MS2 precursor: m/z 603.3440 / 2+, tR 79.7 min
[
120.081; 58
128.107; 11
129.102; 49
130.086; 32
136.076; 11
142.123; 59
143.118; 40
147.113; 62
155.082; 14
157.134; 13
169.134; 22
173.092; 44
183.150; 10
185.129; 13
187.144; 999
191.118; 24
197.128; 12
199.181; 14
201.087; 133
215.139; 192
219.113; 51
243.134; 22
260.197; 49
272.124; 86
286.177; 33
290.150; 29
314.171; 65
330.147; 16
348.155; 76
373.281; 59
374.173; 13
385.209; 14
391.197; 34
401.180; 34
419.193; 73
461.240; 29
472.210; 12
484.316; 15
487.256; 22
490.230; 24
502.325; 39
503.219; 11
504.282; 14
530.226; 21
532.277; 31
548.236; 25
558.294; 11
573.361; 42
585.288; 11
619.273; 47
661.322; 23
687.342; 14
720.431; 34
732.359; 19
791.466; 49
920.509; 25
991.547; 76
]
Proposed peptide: TIAEAFAELLK 99%
Molecular formula: C56H92N12O17
Theoretical neutral mass: 1204.6703 Da
Share of listed intensity explained: 82%
Backbone bonds with an ion: 9 of 10
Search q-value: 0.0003
From protein: Orotate phosphoribosyltransferase (pyrE, Q73NZ9)
Position in protein: 63-73
Organism: Treponema denticola
Precursor neutral mass: 1204.673 Da
Order not shown by the fragments: T1-I2
Labelled peaks:
147.113,y1
260.197,y2
373.281,y3
502.325,y4
573.361,y5
720.431,y6
791.466,y7
920.509,y8
991.547,y9
215.139,b2
286.177,b3
129.102,y1-H2O
130.086,y1-NH3
484.316,y4-H2O
197.128,b2-H2O
187.144,a2
157.134,internal IA-CO
173.092,internal AE-CO
185.129,internal IA
191.118,internal AF-CO
201.087,internal AE
219.113,internal AF
243.134,internal EL
272.124,internal AEA
290.150,internal AFA
314.171,internal IAE
330.147,internal EAF-H2O
348.155,internal EAF
385.209,internal IAEA
419.193,internal AEAF
461.240,internal FAEL
120.081,imm F

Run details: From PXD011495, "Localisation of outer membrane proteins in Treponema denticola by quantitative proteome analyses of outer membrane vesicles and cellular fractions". Species sampled: Treponema denticola ATCC 35405. Recorded for this sample: strain: ATCC 35405. Proteolysis: trypsin. Instrument and fragmentation method: Q Exactive, HCD.